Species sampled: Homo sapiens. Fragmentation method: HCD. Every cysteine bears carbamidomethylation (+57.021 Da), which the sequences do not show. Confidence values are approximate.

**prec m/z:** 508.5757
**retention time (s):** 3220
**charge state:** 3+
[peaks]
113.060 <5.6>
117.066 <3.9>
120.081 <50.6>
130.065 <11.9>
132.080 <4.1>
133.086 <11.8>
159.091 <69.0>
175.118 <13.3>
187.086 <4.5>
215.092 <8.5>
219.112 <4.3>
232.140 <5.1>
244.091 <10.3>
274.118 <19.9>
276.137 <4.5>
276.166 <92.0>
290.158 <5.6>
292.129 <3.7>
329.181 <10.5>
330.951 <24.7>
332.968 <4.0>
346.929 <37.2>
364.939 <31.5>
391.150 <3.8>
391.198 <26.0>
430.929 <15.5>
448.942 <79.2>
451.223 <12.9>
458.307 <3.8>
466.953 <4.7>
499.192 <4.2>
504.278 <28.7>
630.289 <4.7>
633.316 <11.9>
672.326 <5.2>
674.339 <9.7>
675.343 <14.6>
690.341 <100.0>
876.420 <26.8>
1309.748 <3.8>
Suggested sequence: GSFAGDIWGEIDTR (99%)
Mods: none | Molecular formula: C67H98N18O23 | Theoretical neutral mass: 1522.7052 Da | Precursor error: +0.0 ppm | Explained intensity: 56% | Backbone bonds with an ion: 7 of 13 | Species: Homo sapiens
Marked peaks: 117.066 is a2, 120.081 is F immonium, 159.091 is W immonium, 175.118 is y1, 219.112 is internal FA, 244.091 is internal AGD, 274.118 is b3-H2O, 276.166 is y2, 292.129 is b3, 504.278 is y4, 630.289 is b7-H2O, 633.316 is y5, 672.326 is y6-H2O, 690.341 is y6, 876.420 is y7